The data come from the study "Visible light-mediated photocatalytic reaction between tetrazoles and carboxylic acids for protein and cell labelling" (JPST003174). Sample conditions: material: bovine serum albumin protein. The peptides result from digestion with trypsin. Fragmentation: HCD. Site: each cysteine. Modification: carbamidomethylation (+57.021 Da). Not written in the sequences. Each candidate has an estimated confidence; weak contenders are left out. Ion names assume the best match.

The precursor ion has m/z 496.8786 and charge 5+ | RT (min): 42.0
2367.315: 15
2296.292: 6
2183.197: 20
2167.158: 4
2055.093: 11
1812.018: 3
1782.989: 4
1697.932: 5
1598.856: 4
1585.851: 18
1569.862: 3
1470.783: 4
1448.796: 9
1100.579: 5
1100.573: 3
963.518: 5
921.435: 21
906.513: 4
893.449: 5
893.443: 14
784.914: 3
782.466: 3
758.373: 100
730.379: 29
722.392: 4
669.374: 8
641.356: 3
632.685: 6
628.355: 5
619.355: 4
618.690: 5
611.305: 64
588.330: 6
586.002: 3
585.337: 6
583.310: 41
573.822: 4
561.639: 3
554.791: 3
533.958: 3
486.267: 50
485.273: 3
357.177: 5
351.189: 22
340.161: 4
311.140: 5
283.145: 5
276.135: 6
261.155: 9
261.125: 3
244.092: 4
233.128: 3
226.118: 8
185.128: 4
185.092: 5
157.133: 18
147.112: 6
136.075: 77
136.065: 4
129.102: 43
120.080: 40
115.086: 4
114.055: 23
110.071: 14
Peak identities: {"147.112": "y_1", "261.155": "y_2", "486.267": "y_4", "585.337": "y_5", "722.392": "y_6", "554.791": "y_9^2+", "1448.796": "y_12", "1585.851": "y_13", "1812.018": "y_15", "906.513": "y_15^2+", "2055.093": "y_17", "2183.197": "y_18", "2296.292": "y_19", "2367.315": "y_20", "114.055": "b_1", "185.092": "b_2", "573.822": "b_10^2+", "632.685": "b_16^3+", "129.102": "y_1-H2O", "784.914": "y_13-NH3^2+", "340.161": "int PQN", "357.177": "int DQL", "485.273": "int LKDQ", "110.071": "imm(H)"}
Sequences that fit:
1. [+42.0106]-AALKDQLIHNLLKEEHVPQNK	98%
Calculated mass: 2479.3547 Da
Precursor mass error: +0.8 ppm
Intensity explained: 33%
Precursor neutral mass: 2479.357 Da